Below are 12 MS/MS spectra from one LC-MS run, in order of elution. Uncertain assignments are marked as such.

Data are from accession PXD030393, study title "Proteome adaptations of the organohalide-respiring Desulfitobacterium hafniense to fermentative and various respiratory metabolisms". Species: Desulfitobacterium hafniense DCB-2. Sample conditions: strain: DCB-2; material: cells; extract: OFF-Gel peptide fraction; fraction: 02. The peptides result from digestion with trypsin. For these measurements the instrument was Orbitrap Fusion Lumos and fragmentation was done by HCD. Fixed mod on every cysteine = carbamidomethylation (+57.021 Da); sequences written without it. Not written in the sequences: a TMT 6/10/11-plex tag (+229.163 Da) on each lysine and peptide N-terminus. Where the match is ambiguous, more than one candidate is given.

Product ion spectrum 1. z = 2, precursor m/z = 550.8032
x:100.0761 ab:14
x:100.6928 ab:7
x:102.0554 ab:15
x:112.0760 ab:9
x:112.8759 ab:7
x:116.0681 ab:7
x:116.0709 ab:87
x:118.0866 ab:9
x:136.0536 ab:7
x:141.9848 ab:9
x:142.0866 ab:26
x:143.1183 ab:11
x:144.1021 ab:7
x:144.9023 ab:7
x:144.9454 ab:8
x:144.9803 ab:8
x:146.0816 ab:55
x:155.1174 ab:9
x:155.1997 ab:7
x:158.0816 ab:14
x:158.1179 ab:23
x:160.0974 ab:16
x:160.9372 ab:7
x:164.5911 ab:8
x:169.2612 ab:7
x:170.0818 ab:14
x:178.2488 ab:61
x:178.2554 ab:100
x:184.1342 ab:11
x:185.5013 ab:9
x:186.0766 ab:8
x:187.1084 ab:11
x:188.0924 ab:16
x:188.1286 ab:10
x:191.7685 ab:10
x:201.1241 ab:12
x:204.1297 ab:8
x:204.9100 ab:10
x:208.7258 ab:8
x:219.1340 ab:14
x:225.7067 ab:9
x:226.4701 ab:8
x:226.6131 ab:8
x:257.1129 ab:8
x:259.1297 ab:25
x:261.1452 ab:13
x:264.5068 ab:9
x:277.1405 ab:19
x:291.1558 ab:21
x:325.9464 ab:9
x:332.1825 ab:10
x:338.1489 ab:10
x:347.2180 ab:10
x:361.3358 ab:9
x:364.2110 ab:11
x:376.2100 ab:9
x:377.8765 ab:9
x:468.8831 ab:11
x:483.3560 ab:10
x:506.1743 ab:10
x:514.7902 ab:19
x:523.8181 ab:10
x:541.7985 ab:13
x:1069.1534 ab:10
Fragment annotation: none
Sequence: no reliable match
Measured neutral mass: 1099.592 Da

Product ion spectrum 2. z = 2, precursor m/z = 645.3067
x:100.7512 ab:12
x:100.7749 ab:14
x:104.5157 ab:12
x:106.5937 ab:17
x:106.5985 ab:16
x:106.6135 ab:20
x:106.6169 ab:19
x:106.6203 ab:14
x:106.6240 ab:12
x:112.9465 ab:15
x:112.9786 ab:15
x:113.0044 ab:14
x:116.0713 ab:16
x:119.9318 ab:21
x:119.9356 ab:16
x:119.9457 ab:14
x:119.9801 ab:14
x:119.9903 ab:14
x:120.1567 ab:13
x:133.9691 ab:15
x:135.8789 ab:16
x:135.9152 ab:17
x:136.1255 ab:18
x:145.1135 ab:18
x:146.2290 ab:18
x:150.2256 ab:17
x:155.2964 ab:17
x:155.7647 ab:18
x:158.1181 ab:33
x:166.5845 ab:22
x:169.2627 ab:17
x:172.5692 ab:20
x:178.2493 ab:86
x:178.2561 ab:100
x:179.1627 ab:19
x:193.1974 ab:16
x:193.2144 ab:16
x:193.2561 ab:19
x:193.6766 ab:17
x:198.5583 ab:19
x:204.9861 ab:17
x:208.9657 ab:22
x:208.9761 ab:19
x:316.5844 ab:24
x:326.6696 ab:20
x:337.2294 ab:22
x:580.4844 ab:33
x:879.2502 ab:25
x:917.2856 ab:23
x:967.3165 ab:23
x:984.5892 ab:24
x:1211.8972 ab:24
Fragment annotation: none
Sequence: unknown
Measured neutral mass: 1288.599 Da

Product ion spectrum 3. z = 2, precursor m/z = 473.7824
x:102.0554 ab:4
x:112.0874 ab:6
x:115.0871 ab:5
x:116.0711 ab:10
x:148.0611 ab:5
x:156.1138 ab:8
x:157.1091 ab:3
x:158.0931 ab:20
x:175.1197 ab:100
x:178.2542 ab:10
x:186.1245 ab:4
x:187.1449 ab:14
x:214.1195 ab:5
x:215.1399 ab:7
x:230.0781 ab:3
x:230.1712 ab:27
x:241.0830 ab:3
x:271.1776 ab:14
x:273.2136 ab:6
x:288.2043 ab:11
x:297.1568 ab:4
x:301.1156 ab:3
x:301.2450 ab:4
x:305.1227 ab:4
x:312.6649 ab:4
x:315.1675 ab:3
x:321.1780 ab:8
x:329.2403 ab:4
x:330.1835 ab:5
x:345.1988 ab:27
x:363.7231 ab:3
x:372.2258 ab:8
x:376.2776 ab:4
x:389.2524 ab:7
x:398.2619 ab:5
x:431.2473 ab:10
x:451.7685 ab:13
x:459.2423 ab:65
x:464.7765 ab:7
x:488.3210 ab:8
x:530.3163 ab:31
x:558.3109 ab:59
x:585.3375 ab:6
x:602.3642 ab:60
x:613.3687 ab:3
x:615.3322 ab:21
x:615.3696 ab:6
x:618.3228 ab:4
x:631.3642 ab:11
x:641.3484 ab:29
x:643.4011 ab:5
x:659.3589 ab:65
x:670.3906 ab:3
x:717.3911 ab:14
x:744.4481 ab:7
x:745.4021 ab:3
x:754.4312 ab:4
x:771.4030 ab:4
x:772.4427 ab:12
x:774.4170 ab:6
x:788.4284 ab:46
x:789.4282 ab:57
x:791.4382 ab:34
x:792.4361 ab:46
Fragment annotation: none
Sequence: none found
Measured neutral mass: 945.550 Da

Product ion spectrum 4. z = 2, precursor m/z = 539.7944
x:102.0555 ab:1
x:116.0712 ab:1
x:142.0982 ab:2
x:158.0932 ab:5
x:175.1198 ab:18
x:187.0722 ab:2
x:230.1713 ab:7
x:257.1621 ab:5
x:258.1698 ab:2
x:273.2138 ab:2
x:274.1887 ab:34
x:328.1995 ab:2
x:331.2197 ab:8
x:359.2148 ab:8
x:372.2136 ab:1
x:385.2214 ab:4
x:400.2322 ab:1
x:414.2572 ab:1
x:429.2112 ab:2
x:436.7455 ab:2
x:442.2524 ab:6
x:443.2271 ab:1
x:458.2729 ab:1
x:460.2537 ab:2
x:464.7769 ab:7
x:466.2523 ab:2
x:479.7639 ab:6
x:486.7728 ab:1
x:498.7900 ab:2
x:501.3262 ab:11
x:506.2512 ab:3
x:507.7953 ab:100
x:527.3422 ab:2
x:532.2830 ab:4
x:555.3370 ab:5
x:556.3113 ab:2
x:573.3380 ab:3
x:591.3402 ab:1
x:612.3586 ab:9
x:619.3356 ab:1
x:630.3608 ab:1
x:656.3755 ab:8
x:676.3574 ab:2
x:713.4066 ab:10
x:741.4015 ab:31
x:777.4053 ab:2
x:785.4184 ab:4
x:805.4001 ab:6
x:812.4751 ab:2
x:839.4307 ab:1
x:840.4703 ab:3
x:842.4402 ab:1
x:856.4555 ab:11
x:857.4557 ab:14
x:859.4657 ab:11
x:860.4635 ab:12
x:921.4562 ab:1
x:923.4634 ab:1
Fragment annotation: y1+ = 175.12; y2+ = 274.19; b4+ = 676.36; b5+ = 805.40; y1-NH3+ = 158.09; y2-NH3+ = 257.16; y3-H2O+ = 385.22; a5+ = 777.41; immonium E = 102.06; intact tag = 230.17
Sequence: MVSEEVR
Reliability: favoured, 70%
Other possibilities: none
Measured neutral mass: 1077.574 Da

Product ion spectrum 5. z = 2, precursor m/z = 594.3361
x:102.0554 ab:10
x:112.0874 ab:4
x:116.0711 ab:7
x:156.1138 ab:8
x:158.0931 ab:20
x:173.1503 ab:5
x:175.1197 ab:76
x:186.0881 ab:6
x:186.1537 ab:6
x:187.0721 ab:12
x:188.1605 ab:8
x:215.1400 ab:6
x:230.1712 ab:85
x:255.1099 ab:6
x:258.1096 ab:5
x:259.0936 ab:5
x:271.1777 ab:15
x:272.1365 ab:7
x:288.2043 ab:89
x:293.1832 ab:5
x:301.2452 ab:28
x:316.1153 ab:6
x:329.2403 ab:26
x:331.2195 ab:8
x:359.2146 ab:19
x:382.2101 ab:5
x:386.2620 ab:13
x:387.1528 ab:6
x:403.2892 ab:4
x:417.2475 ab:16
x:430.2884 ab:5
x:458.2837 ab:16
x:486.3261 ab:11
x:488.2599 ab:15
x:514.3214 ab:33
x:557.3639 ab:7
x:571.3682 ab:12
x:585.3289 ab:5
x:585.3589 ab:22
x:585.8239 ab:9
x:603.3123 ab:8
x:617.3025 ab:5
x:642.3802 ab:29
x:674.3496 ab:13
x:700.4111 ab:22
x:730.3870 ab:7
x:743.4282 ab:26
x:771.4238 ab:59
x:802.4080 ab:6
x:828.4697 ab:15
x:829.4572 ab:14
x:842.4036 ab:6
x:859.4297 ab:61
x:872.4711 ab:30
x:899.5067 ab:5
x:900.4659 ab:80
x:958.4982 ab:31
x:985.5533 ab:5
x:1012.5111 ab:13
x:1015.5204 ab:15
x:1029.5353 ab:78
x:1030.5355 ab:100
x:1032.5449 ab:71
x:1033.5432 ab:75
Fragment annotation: y1+ = 175.12; y2+ = 288.20; y3+ = 417.25; y5+ = 603.31; y6+ = 674.35; y7+ = 802.41; y8+ = 859.43; b1+ = 329.24; b2+ = 386.26; b3+ = 514.32; b4+ = 585.36; b5+ = 642.38; b6+ = 771.42; b7+ = 900.47; y1-NH3+ = 158.09; y2-NH3+ = 271.18; y8-NH3+ = 842.40; a1+ = 301.25; a3+ = 486.33; a4+ = 557.36; a6+ = 743.43; a7+ = 872.47; p-H2O++ = 585.33; p-NH3++ = 585.82; int(GQ) = 186.09; int(GE) = 187.07; int(AGE) = 258.11; int(EE) = 259.09; int(GEE) = 316.12; int(AGEE) = 387.15; immonium E = 102.06; immonium R-NH3 = 112.09; intact tag = 230.17
Sequence: VGQAGEEIR
Reliability: secure, 99%
Other possibilities: none
Modified residues: only the fixed ones
Molecular formula: C47[13C]4H87N14[15N]O17
Matched intensity: 58%
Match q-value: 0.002
Measured neutral mass: 1186.658 Da
Order not fixed by the main ion series: none

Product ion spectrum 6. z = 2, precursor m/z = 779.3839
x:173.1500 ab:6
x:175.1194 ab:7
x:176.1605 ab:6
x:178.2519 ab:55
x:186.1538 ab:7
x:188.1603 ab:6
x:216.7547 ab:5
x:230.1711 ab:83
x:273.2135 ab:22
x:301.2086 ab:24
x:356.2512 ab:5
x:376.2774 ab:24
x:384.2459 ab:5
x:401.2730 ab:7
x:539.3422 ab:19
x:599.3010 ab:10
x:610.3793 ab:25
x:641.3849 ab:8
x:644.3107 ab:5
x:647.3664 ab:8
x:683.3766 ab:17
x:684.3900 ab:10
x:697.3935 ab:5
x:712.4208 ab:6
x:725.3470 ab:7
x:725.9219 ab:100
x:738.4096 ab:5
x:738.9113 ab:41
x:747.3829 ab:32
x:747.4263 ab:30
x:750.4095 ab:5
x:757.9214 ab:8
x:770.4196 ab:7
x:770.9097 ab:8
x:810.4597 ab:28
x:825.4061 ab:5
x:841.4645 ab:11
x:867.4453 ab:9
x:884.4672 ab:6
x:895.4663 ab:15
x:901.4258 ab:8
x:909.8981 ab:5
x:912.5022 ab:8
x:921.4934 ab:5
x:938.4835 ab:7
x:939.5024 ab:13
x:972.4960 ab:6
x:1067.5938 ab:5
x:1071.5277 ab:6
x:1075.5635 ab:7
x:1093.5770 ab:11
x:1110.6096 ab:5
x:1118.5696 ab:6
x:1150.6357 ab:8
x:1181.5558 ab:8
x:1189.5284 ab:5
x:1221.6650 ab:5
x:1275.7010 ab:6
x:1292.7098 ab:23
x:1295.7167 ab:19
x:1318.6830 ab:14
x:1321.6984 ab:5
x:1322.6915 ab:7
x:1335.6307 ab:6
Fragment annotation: none
Sequence: unidentified
Measured neutral mass: 1556.753 Da

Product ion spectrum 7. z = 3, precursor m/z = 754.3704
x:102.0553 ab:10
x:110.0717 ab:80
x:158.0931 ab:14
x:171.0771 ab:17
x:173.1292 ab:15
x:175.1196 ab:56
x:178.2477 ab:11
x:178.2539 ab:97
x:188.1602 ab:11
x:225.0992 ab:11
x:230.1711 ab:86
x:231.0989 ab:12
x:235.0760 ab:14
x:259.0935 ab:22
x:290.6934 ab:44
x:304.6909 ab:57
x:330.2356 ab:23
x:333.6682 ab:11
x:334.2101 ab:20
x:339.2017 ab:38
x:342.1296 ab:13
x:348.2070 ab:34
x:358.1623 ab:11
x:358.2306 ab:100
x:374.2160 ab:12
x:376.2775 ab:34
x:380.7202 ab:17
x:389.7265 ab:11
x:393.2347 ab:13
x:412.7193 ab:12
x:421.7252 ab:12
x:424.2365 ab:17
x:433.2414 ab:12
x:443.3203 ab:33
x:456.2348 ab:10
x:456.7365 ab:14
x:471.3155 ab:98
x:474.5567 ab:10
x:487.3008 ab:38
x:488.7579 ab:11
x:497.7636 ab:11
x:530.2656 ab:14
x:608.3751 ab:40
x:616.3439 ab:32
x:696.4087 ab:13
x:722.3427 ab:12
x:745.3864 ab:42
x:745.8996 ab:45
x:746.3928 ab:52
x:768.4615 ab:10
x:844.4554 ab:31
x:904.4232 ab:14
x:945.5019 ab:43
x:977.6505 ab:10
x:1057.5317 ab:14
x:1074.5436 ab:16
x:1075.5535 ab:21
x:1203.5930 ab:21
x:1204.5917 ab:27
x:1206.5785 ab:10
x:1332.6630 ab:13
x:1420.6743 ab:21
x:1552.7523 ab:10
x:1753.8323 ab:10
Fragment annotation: y1+ = 175.12; y3+ = 374.22; y4+ = 487.30; y5+ = 616.34; y6+ = 745.39; y7+ = 844.46; y8+ = 945.50; y9+ = 1074.54; y10+ = 1203.59; b1+ = 358.23; b2+ = 471.32; b3+ = 608.38; b3++ = 304.69; b4++ = 348.21; b5++ = 421.73; y1-NH3+ = 158.09; b4-H2O++ = 339.20; b5-H2O++ = 412.72; b6-H2O++ = 456.23; a1+ = 330.24; a2+ = 443.32; int(HS) = 225.10; int(ET) = 231.10; int(SM[Oxidation]) = 235.08; int(EE) = 259.09; int(VEE) = 358.16; immonium E = 102.06; immonium H = 110.07; intact tag = 230.17; y10+ isotope = 1204.59
Sequence: QIHSM[Oxidation]SEEETVEELQAR
Reliability: secure, 99%
Other possibilities: none
Modified residues: oxidation on M5
Molecular formula: C90[13C]4H154N25[15N]O36S
Matched intensity: 61%
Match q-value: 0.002
Measured neutral mass: 2260.089 Da
Order not fixed by the main ion series: S6-E7, Q15-A16

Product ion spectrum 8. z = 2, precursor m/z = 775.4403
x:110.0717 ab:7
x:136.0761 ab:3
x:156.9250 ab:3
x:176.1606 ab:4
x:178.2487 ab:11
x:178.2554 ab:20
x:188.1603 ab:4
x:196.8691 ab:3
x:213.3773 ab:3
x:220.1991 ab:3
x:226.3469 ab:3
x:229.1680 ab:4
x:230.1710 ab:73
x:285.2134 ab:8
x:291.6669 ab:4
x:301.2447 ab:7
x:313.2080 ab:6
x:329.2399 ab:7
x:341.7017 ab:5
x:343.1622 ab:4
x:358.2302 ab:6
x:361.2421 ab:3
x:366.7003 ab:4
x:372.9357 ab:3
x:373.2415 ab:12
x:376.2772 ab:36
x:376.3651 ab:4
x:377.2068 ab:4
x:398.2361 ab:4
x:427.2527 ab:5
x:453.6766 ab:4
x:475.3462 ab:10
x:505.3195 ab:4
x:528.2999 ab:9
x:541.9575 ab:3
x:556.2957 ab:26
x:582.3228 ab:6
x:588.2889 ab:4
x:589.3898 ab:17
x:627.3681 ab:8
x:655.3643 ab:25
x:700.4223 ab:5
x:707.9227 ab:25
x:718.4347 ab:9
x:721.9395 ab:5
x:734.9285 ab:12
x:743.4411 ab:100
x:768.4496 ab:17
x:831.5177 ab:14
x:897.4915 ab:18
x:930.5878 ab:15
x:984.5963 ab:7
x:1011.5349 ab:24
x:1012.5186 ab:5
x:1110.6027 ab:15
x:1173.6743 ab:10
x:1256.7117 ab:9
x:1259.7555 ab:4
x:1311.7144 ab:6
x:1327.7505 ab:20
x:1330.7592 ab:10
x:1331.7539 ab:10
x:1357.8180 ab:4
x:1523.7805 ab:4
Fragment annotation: y1+ = 376.28; y2+ = 475.35; y3+ = 589.39; y4+ = 718.43; y5+ = 831.52; y6+ = 930.59; y8+ = 1173.67; b1+ = 377.21; y4-H2O+ = 700.42; b2-CH4SO+ = 427.25; b3-CH4SO+ = 556.30; b4-CH4SO+ = 655.36; b5-CH4SO+ = 768.45; b6-CH4SO+ = 897.49; b7-CH4SO+ = 1011.53; b8-CH4SO+ = 1110.60; p-CH4SO++ = 743.44; intact tag = 230.17
Sequence: M[Oxidation]NEVIENVK
Reliability: secure, 98%
Other possibilities: none
Modified residues: oxidation on M1
Molecular formula: C61[13C]8H118N14[15N]2O21S
Matched intensity: 58%
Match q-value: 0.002
Measured neutral mass: 1548.866 Da
Order not fixed by the main ion series: N2-E3

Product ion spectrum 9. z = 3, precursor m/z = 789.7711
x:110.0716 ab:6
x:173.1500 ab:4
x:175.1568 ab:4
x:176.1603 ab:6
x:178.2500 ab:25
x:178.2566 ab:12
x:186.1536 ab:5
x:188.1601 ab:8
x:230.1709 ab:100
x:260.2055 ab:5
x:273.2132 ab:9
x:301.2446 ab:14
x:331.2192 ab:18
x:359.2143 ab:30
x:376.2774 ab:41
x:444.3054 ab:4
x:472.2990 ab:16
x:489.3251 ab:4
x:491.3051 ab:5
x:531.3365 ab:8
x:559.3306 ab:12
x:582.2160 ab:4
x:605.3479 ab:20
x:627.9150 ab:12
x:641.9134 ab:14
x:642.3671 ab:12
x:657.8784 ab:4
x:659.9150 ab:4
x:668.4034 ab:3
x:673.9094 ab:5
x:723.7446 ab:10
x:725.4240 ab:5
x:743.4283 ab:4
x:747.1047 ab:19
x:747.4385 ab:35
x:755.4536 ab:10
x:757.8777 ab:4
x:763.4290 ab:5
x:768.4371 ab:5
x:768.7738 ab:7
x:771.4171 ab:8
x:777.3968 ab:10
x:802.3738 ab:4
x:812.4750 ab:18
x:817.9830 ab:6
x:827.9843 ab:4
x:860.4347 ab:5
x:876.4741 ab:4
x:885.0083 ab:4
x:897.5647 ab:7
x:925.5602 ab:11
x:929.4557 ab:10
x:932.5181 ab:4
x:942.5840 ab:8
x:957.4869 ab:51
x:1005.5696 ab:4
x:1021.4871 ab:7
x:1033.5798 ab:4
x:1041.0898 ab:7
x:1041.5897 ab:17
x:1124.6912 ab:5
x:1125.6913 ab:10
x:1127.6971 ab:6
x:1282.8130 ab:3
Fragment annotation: y1+ = 376.28; y2+ = 491.31; y3+ = 605.35; y5+ = 777.40; y7+ = 1021.49; b1+ = 359.21; b2+ = 472.30; b3+ = 559.33; b6+ = 876.47; b8++ = 673.91; y6-CH4SO+ = 860.43; y7-CH4SO+ = 957.49; b4-CH4SO+ = 642.37; b5-CH4SO+ = 755.45; b6-CH4SO+ = 812.48; b7-CH4SO+ = 925.56; b8-CH4SO+ = 1282.81; a1+ = 331.22; a2+ = 444.31; a3+ = 531.34; p-CH4SO+++ = 768.44; intact tag = 230.17; p-CH4SO+++ isotope = 768.77
Sequence: ELSM[Oxidation]LGLKPM[Oxidation]GDNDK
Reliability: secure, 98%
Other possibilities: none
Modified residues: oxidation on M4 and oxidation on M10
Molecular formula: C93[13C]12H178N21[15N]3O32S2
Matched intensity: 55%
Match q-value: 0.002
Measured neutral mass: 2366.291 Da
Order not fixed by the main ion series: M4-G6, L7-K8, P9-M10, G11-D12

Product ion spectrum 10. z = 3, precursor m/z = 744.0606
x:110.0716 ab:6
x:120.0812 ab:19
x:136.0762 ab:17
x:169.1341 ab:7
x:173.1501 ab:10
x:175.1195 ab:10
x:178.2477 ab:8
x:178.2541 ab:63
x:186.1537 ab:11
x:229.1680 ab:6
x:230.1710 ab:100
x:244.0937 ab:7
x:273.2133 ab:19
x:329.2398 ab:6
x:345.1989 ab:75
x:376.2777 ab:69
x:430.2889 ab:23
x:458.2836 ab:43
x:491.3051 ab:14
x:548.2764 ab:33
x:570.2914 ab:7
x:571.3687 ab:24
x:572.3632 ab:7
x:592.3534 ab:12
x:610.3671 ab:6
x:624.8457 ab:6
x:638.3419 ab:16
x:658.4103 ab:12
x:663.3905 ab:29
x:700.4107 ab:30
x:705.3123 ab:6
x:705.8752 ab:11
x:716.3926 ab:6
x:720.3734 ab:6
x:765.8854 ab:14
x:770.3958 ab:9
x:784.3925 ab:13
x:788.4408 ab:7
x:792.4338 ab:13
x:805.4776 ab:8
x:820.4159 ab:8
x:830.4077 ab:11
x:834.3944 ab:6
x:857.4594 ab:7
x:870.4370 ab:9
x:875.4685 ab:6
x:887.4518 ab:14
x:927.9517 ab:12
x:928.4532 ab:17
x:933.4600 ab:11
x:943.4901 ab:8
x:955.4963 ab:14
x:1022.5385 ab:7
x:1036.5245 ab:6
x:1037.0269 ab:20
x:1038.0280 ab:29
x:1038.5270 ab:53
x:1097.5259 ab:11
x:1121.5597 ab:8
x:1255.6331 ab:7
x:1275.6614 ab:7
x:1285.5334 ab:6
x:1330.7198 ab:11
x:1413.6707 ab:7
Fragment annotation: none
Sequence: none found
Measured neutral mass: 2229.160 Da
Part of the spectrum fits: ASLATDSFLSAASFQETTR/3 at m/z 744.72, with y1+ = 175.12; b4+ = 572.36; b6+ = 788.44; b7+ = 875.47; b8+ = 1022.54; y10+ = 1097.53

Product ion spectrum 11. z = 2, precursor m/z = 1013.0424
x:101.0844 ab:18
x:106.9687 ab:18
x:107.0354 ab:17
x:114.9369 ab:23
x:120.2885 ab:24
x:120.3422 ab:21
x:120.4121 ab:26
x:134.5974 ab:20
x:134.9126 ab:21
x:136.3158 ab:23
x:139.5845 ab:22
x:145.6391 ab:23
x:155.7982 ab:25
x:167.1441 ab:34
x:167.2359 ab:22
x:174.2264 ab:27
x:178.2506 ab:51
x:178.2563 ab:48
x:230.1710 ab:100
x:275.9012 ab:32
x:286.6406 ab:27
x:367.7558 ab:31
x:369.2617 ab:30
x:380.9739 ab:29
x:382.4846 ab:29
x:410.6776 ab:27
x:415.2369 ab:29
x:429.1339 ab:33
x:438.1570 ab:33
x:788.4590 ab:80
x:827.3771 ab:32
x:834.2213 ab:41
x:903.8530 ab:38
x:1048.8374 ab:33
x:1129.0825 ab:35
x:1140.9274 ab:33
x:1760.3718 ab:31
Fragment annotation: none
Sequence: no peptide assigned
Measured neutral mass: 2024.070 Da

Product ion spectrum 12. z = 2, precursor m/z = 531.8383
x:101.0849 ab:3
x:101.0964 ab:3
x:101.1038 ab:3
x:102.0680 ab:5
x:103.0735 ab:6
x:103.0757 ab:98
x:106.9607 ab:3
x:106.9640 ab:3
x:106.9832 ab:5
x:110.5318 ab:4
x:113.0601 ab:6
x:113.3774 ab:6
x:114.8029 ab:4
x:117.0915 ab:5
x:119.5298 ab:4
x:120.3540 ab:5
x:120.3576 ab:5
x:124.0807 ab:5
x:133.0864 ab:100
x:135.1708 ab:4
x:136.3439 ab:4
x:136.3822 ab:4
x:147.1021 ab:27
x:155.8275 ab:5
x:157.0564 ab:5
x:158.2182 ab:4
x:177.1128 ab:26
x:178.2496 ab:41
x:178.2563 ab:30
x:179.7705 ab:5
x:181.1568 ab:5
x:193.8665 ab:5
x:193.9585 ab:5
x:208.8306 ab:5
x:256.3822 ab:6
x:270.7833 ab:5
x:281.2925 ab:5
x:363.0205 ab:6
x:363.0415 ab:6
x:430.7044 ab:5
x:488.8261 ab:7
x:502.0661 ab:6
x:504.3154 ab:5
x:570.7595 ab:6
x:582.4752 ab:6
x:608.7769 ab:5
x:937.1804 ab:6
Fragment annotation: none
Sequence: not identified
Measured neutral mass: 1061.662 Da